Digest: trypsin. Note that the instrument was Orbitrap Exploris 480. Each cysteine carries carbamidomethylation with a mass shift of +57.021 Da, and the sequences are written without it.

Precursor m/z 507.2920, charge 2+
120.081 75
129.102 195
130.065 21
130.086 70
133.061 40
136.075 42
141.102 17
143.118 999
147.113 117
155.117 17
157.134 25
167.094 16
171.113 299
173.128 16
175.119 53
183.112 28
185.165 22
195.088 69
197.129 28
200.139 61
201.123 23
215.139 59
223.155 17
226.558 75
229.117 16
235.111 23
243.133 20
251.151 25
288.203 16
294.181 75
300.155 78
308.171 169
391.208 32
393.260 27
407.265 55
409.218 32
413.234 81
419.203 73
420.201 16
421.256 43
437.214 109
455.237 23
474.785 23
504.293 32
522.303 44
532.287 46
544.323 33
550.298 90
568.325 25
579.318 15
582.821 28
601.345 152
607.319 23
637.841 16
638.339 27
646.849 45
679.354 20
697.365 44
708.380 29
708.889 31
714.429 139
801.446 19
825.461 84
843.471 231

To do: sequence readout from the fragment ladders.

The precursor ion (m/z 507.2920, charge 2+) has a neutral mass of 1012.569 Da.

y series (read from the C-terminus; start 19.018, water plus a proton):
y1 147.113: +128.095 = K
y2 294.181: +147.068 = F
y3 407.265: +113.084 = L/I
y4 544.323: +137.058 = H
y5 601.345: +57.022 = G
y6 714.429: +113.084 = L/I
y7 843.471: +129.042 = E
Interval from the last y ion to the full peptide (MH+): 170.11 = possibly A + V, or G + L/I

The b series is read from the N-terminus and starts from a proton (1.007):
b2 171.113: +170.106 = possibly A + V, or G + L/I
b3 300.155: +129.042 = E
b? 607.319: +307.164 = residues left unassigned
Remaining mass between the last b ion and MH+ - H2O: 388.25 = residues left unassigned

Sequence with mass gaps: [170.106]ELGHLFK. L stands for leucine or isoleucine, which have the same mass.

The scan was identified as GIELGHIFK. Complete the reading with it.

Gap 170.106 -> GI (170.106)
Peptide mass: 1012.571 Da (calculated).

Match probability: 99%
Labelled peaks: y1 (147.113); y2 (294.181); y3 (407.265); y4 (544.323); y5 (601.345); y6 (714.429); y7 (843.471); b2 (171.113); b3 (300.155); b6 (607.319); y1-H2O (129.102); y1-NH3 (130.086); y7-H2O (825.461); a2 (143.118); int GH-CO (167.094); int GH (195.088); int IE-CO (215.139); int HI-CO (223.155); int IE (243.133); int HI (251.151); int LGH (308.171); int LGHI (421.256); int ELGH (437.214); int GHIF (455.237); immonium F (120.081)